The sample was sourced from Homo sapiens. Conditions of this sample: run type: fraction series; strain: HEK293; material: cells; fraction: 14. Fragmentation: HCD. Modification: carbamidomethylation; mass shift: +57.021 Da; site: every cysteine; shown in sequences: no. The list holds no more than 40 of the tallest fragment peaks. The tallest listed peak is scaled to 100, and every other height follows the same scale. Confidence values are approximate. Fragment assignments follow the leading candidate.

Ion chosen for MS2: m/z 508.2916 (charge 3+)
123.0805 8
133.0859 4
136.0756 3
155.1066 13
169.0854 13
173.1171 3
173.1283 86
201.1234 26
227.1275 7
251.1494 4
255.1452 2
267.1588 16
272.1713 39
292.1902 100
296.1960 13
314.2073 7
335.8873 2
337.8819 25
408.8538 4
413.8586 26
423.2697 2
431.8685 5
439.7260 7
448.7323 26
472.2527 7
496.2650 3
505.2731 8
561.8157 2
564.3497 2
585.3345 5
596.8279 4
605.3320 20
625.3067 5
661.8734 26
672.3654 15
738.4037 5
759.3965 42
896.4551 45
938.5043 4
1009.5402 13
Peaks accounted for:
- y2, 272.17
- y4, 472.25
- y5, 585.33
- y6, 672.37
- y7, 759.40
- y8, 896.46
- y8++, 448.73
- y9, 1009.54
- y9++, 505.27
- y10++, 561.82
- y11++, 605.33
- y12++, 661.87
- b2, 201.12
- b3, 314.21
- y2-NH3, 255.15
- y8-H2O++, 439.73
- y9-H2O++, 496.27
- b3-H2O, 296.20
- a2, 173.13
- internal IH, 251.15
Leading candidate: SIISIIHSSLAEPR
ID confidence: very strong
Modifications: none
Theoretical neutral mass: 1521.8515 Da
Taxon: Homo sapiens
Measured neutral mass: 1521.853 Da
Stretches of unproven order: S1-I2, A11-E12, P13-R14